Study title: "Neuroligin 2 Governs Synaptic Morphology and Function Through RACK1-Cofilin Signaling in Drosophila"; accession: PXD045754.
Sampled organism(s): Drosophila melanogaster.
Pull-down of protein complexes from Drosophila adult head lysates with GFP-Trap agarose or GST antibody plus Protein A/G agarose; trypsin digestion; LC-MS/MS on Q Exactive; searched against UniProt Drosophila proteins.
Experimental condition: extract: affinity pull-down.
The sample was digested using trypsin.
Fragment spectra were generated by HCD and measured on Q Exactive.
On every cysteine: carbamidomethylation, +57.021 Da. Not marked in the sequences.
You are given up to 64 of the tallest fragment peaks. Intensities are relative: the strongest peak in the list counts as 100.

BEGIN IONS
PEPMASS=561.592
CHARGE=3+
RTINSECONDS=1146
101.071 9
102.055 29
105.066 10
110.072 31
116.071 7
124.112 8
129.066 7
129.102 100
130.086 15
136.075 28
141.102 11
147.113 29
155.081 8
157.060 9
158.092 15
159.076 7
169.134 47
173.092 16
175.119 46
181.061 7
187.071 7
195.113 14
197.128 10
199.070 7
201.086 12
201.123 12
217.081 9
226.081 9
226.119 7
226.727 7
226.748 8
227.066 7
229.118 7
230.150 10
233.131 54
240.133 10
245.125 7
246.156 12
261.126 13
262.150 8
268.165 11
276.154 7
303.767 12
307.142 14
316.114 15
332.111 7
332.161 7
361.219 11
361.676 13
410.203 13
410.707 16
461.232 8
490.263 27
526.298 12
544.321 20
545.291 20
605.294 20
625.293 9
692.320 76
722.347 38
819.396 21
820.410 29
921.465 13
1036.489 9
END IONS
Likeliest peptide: M[Oxidation]LAEDADTKSDEVSR (high, 99%)
Mods: oxidation on M1
Formula: C66H111N19O30S
Matched intensity: 39%
Neutral mass: 1681.754 Da
Peak annotations: {"Imm-E": 102.055, "y1-NH3": 158.092, "y1": 175.119, "b2-CH4SO": 197.128, "a2": 233.131, "y2-NH3": 245.125, "b2": 261.126, "y2": 262.150, "b3-CH4SO": 268.165, "internal-AED": 316.114, "internal-SDE": 332.111, "b3": 332.161, "y3": 361.219, "y7^2+": 410.707, "y8^2+": 461.232, "y4": 490.263, "y5": 605.294, "y6": 692.320, "y7": 820.410, "y8": 921.465, "y9": 1036.489}